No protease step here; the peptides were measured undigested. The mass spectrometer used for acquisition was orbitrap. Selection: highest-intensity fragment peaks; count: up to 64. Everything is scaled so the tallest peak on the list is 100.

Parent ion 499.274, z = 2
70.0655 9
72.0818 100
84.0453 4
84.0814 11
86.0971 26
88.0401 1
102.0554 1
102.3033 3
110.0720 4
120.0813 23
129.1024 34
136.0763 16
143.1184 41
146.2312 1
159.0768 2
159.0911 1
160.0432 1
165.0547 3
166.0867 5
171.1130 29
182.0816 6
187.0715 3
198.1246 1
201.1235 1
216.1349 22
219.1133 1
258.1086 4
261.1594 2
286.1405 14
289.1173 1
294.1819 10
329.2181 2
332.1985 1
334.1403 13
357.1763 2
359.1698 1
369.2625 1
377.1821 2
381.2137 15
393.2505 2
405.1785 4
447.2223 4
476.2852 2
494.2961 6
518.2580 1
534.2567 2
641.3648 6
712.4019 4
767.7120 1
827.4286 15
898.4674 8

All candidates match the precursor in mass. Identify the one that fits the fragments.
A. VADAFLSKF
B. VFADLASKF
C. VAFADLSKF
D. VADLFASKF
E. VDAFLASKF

A fits best.

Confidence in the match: 0.99
Assignments:
* 72.0818 = imm(V)
* 84.0814 = imm(K-NH3)
* 86.0971 = imm(L/I)
* 88.0401 = imm(D)
* 120.0813 = imm(F)
* 143.1184 = a2
* 159.0768 = internal AD-CO
* 166.0867 = y1
* 171.1130 = b2
* 187.0715 = internal AD
* 198.1246 = internal SK-H2O
* 201.1235 = internal LS
* 216.1349 = internal SK
* 219.1133 = internal AF
* 258.1086 = internal ADA
* 261.1594 = internal FL
* 286.1405 = b3
* 294.1819 = y2
* 329.2181 = internal LSK
* 332.1985 = internal AFL
* 334.1403 = internal DAF
* 357.1763 = b4
* 381.2137 = y3
* 405.1785 = internal ADAF
* 447.2223 = internal DAFL
* 476.2852 = y4-H2O
* 494.2961 = y4
* 641.3648 = y5
* 712.4019 = y6
* 827.4286 = y7
* 898.4674 = y8